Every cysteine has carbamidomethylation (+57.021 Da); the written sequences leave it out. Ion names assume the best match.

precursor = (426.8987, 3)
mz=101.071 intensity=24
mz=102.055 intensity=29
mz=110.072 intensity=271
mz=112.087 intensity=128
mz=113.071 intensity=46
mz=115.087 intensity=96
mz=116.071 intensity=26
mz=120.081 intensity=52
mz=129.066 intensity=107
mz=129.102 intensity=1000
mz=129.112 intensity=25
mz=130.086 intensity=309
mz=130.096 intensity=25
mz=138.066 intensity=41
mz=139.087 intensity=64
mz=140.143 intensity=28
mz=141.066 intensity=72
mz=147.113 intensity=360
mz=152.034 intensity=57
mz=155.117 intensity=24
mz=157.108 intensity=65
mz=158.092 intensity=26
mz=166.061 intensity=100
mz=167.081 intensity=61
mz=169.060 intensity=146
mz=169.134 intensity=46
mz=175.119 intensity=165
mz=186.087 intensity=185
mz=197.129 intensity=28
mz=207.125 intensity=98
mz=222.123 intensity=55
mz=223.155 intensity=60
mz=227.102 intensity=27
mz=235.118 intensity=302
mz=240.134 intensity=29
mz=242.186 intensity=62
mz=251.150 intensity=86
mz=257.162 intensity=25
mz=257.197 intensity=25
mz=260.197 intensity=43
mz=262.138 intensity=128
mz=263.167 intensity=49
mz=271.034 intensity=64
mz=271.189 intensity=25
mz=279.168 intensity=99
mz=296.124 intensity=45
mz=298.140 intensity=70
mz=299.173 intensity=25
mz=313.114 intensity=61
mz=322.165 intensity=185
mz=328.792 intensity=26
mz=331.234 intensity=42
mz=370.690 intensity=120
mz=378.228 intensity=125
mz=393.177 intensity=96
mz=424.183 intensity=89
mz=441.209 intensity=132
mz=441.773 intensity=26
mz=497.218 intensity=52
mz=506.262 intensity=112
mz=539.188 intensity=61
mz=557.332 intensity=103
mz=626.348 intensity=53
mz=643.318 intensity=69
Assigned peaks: y1 +K = 147.113 | y2 +L = 260.197 | y3 +A = 331.234 | y5 +PE = 557.332 | y5++ = 279.168 | b2 +GQ = 186.087 | b3 +L = 299.173 | y1-H2O = 129.102 | y1-NH3 = 130.086 | y2-H2O = 242.186 | y6-H3PO4 = 626.348 | y8-H3PO4++ = 441.773 | b2-NH3 = 169.060 | a2 = 158.092 | internal PEA = 298.140 | Imm-Q = 101.071 | Imm-E = 102.055
Possible peptides:
1. GQLKKS[+79.9663]PEALK	99%
Molecular formula: C53H96N15O19P | Calculated monoisotopic mass: 1277.6745 Da | Mass error: -0.1 ppm | Matched intensity: 41% | Bonds covered: 6 of 10 | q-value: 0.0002 | Neutral mass: 1277.674 Da

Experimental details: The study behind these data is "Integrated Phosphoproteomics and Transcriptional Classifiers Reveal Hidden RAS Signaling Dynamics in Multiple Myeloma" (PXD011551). Organism(s): Homo sapiens. Sample details: health: multiple myeloma; strain: AMO-1; extract: phosphopeptide enrichment (Fe3+-IMAC). Enzyme: trypsin. Peptides were fragmented with HCD and the spectra were recorded on Q Exactive Plus.